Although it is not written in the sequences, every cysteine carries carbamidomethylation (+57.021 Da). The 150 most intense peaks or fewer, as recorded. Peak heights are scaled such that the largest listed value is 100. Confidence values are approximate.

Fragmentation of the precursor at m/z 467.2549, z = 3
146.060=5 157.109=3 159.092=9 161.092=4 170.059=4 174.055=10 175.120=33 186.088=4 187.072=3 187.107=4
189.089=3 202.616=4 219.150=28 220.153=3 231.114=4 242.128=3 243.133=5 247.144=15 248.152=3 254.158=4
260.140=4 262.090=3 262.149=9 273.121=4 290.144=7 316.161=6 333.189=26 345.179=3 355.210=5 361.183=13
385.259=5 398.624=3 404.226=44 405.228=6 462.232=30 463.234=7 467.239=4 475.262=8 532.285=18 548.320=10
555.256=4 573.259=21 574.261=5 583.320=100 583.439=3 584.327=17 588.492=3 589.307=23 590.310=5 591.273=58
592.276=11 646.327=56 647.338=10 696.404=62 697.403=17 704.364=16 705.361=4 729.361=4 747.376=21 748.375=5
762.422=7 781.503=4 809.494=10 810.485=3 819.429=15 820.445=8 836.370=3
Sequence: RPTLDIIETADR
Est. probability: 99%
Modified residues: none; Molecular formula: C59H102N18O21; Theoretical neutral mass: 1398.7467 Da; Precursor mass error: -2.7 ppm; Explained intensity: 50%; Protein: FAS1 domain-containing protein (RvY_15007-1, A0A1D1VUR5); Peptide ends: one end was not made by the enzyme; Stretches of unproven order: R1-P2, L4-D5
Fragment matches: 157.109 = y1-18; 175.120 = y1; 187.072 = internal AD; 243.133 = internal IE; 254.158 = b2; 273.121 = y2-17; 290.144 = y2; 355.210 = b3; 361.183 = y3; 462.232 = y4; 463.234 = y4 iso1; 573.259 = y5-18; 574.261 = y5-18 iso1; 583.320 = b5; 584.327 = b5 iso1; 591.273 = y5; 592.276 = y5 iso1; 696.404 = b6; 697.403 = b6 iso1; 704.364 = y6; 705.361 = y6 iso1; 809.494 = b7

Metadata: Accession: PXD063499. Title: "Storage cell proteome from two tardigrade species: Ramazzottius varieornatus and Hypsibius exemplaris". Organisms in this study: Ramazzottius varieornatus and Hypsibius exemplaris. Experimental condition: material: storage cells; treatment: starved 48 h. The peptides result from digestion with trypsin. The spectra come from Orbitrap Exploris 480, and fragmentation was by HCD.